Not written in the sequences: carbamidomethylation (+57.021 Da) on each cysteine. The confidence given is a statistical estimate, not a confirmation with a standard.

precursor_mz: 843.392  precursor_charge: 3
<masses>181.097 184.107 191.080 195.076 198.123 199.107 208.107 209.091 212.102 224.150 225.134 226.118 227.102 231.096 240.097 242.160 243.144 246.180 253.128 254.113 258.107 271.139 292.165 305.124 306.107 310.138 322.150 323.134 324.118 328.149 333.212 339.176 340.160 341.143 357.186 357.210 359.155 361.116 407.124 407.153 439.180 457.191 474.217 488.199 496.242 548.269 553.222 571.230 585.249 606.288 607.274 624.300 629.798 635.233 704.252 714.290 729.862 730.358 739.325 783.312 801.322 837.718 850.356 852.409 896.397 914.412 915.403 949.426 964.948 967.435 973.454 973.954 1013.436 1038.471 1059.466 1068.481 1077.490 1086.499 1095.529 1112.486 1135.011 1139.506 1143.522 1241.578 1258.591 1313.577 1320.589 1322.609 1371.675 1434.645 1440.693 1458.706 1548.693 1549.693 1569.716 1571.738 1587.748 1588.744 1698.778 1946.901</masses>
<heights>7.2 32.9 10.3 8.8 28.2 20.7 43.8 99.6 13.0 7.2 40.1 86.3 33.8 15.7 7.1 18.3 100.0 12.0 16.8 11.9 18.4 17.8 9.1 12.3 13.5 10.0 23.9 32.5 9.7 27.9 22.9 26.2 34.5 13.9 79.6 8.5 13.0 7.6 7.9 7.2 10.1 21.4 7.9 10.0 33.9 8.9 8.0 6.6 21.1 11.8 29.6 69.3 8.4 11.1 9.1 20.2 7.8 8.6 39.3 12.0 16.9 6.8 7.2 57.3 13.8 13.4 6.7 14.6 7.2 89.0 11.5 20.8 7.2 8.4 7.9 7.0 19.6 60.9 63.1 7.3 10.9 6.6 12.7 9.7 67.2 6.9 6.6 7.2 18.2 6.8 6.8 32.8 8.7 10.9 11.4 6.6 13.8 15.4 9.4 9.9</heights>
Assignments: NP-CO internal at 184.107; PE-CO internal at 199.107; PE-H2O internal at 209.091; NP internal at 212.102; b2-H2O at 225.134; b2-NH3 at 226.118; PE internal at 227.102; ET internal at 231.096; EQ-H2O internal at 240.097; b2 at 243.144; y2 at 246.180; EQ internal at 258.107; YK internal at 292.165; PET-H2O internal at 310.138; NPE-H2O internal at 323.134; PET internal at 328.149; y3 at 333.212; b3-H2O at 339.176; b3-NH3 at 340.160; NPE internal at 341.143; b3 at 357.186; KDL internal at 357.210; TEQ internal at 359.155; DQM[Dioxidation] internal at 407.124; PETE internal at 457.191; ETEQ internal at 488.199; y4 at 496.242; y9^2 at 548.269; PETEQ internal at 585.249; y5-H2O at 606.288; y5-NH3 at 607.274; y5 at 624.300; y10^2 at 629.798; PETEQE internal at 714.290; y12^2 at 729.862; y12^2 isotope at 730.358; y6 at 739.325; parent-NH3^3 at 837.718; y7 at 852.409; y15-NH3^2 at 914.412; y8-H2O at 949.426; y16-NH3^2 at 964.948; y8 at 967.435; y16^2 at 973.454; y16^2 isotope at 973.954; y18-H2O^2 at 1077.490; y18^2 at 1086.499; y9 at 1095.529; y19-NH3^2 at 1135.011; y19^2 at 1143.522; y10 at 1258.591; y11 at 1371.675; y12-H2O at 1440.693; y12 at 1458.706; y13 at 1587.748; y13 isotope at 1588.744; y14-NH3 at 1698.778
Putative IDs:
  NKNPETEQESLYKDLDQM[Dioxidation]SVK (90%)
Modified residues: dioxidation on M18
Explained intensity: 77%
Backbone bonds with an ion: 15 of 20
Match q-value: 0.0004
Source protein: N-acetylmuramic acid 6-phosphate etherase (murQ, A5FAF8)
Position in protein: 3-23
Protein's organism: Flavobacterium johnsoniae
Neutral mass: 2527.154 Da
Residues the ladder does not order: N1-K2, P4-E5, T6-Q8, V20-K21

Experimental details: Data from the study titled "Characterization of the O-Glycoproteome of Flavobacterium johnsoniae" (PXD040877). The origin of the sample is Flavobacterium johnsoniae UW101. Experimental condition: strain: UW101; material: soluble fraction; extract: SDS-PAGE gel bands, trypsin digest. Enzyme: trypsin. Measurements were performed with Orbitrap Fusion Lumos as the instrument.